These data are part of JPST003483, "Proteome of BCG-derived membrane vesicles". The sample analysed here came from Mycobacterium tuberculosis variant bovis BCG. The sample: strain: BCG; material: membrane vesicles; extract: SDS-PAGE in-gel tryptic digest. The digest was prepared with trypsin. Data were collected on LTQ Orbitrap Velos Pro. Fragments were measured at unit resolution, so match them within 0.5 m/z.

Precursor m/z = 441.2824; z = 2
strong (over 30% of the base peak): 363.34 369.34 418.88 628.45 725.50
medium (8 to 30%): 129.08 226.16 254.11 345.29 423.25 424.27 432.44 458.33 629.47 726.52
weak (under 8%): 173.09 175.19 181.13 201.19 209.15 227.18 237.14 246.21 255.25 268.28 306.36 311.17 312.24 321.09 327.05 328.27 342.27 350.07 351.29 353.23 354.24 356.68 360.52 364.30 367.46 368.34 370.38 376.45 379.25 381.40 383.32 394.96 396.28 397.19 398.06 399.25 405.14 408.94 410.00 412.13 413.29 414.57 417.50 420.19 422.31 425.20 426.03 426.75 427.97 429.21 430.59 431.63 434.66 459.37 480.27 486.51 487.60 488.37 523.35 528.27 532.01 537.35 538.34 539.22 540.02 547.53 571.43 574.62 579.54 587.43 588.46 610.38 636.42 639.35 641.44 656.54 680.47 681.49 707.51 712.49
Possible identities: {"(cam)-VPGIIVAR": "80%"}
Precursor neutral mass: 880.550 Da
Assigned peaks:
y2 +AR 246.21
y3 +V 345.29
y4 +I 458.33
y5 +I 571.43
y6 +G 628.45
y7 +P 725.50
y7^2+ 363.34
b2 +(cam)-VP 254.11
b3 +G 311.17
b4 +I 424.27
b5 +I 537.35
b6 +V 636.42
y3-NH3 328.27
y6-H2O 610.38
a1 129.08
a2 226.16
a4 396.28
parent-H2O^2+ 432.44
b4 isotope 425.20
y4 isotope 459.37
b5 isotope 538.34
y6 isotope 629.47
y7 isotope 726.52